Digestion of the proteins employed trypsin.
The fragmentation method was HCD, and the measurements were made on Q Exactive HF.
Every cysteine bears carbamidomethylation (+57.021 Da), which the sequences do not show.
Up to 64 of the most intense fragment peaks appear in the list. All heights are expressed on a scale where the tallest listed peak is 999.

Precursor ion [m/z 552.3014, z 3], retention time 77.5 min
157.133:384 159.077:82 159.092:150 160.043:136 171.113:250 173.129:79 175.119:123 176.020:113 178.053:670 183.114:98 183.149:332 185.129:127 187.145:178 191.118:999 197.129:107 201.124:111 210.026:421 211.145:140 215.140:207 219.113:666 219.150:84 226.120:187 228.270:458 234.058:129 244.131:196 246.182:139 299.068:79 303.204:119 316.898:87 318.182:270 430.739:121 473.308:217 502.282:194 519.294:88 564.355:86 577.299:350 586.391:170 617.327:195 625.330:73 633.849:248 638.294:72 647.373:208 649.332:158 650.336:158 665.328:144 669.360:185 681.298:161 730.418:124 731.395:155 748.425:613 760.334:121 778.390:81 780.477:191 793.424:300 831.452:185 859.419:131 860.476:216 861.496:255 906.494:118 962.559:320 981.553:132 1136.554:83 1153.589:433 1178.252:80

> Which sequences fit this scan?
AFVAIGDSNGHIGLGVK
Match probability: 99%

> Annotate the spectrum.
{"a2": 191.118, "b2": 219.113, "y12": 1153.589, "y12 2+": 577.299, "b3": 318.182, "y13 2+": 633.849, "y5": 473.308, "y8": 780.477, "y14 2+": 669.360, "y6": 586.391, "y2": 246.182, "y10": 981.553, "y3": 303.204, "y12-NH3": 1136.554, "y13-NH3 2+": 625.330}

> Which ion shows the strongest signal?
What appears at m/z 191.118 is a2, namely the first 2 residues (AF), charge 1+, minus CO.

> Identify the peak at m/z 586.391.
It is y6 at m/z 586.391: the last 6 residues (IGLGVK), charge 1+.